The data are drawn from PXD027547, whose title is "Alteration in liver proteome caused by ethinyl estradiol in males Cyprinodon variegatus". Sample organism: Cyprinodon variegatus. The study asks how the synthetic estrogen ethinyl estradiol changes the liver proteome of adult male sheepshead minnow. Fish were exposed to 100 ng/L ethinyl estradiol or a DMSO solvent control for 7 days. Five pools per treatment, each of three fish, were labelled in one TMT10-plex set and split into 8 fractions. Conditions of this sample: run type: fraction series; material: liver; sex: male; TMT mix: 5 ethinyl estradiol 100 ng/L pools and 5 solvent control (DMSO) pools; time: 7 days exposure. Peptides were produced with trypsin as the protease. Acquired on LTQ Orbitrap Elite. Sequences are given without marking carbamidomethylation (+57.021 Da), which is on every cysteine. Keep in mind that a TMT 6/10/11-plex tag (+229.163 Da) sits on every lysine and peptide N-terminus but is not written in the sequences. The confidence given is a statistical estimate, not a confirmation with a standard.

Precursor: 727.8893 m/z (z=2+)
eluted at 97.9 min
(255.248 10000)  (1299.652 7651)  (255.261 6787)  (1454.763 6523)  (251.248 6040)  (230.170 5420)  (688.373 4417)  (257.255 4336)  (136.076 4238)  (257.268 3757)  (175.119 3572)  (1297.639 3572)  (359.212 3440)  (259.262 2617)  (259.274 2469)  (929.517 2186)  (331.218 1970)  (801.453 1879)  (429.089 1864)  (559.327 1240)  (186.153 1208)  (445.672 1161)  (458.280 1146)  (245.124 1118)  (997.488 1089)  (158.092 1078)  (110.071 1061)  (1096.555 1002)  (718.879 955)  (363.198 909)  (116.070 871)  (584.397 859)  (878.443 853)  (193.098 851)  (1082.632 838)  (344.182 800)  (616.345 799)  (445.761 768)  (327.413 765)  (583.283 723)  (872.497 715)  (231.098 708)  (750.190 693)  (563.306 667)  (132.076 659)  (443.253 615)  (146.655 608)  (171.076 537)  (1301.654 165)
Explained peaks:
175.119	y1+ +R
363.198	y3+ +TS
583.283	y5+ +GY
997.488	y9+
1096.555	y10+ +V
359.212	b1+ +E
458.280	b2+ +V
559.327	b3+ +T
688.373	b4+ +E
801.453	b5+ +L
872.497	b6+ +A
929.517	b7+ +G
158.092	y1-NH3+
245.124	y2-NH3+
878.443	y8-H2O+
331.218	a1+
718.879	parent-H2O++
1454.763	parent+
344.182	internal TEL
443.253	internal VTEL
136.076	imm. Y
230.170	cleaved tag
Rank 1: EVTELAGYTSR 99%
Chemical formula: C60[13C]4H104N15[15N]O22
Calculated mass: 1453.7616 Da
Error: +1.7 ppm
Intensity explained: 42%
Bond coverage: 9 of 10
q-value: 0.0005
Protein: ATP-binding cassette, sub-family D (ALD), member 1 (A0A3Q2DM09)
Measured neutral mass: 1453.764 Da